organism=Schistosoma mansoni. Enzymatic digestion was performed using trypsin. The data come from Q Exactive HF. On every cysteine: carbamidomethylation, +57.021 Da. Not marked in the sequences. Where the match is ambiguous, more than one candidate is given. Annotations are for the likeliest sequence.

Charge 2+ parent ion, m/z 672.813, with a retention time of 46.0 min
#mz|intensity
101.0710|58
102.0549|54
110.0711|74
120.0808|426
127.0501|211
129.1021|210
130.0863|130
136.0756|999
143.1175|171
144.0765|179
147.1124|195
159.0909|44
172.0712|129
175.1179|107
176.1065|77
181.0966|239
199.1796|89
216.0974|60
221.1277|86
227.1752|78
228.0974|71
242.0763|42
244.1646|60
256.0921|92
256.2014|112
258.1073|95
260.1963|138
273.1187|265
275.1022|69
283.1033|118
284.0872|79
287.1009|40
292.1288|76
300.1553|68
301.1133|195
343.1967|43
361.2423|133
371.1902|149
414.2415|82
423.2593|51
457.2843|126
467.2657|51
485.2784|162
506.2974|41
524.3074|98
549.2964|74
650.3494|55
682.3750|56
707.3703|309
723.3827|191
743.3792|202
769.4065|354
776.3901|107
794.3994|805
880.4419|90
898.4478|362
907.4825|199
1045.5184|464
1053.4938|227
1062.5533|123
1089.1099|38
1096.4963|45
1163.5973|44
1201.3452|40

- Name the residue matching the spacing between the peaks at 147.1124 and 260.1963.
  Between the peaks lies a gap of 113.0839, matching leucine or isoleucine (L/I), for which the residue mass is 113.0841.

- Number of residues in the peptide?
  Residue count: 10.

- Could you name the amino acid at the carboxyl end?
  K, lysine.

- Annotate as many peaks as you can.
  y1 +K (147.1124) | y2 +I (260.1963) | y3 +Y (423.2593) | y5 +WN (723.3827) | y8 +NTD (1053.4938) | b2 +YQ (292.1288) | y1-H2O (129.1021) | y1-NH3 (130.0863) | b2-NH3 (275.1022) | imm. Q (101.0710) | imm. Y (136.0756) | imm. W (159.0909)

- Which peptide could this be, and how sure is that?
  YQNTDWNYIK
Chance of being right: 99%
Could also be: none
Another precursor seems to contribute: GVLTNSPGQGGAAISGTSLSSR, 3+, precursor 673.01. Ions: y1 (175.1179) | y5 (549.2964) | y6 (650.3494) | y7 (707.3703) | y8 (794.3994) | y9 (907.4825) | y13 (1163.5973)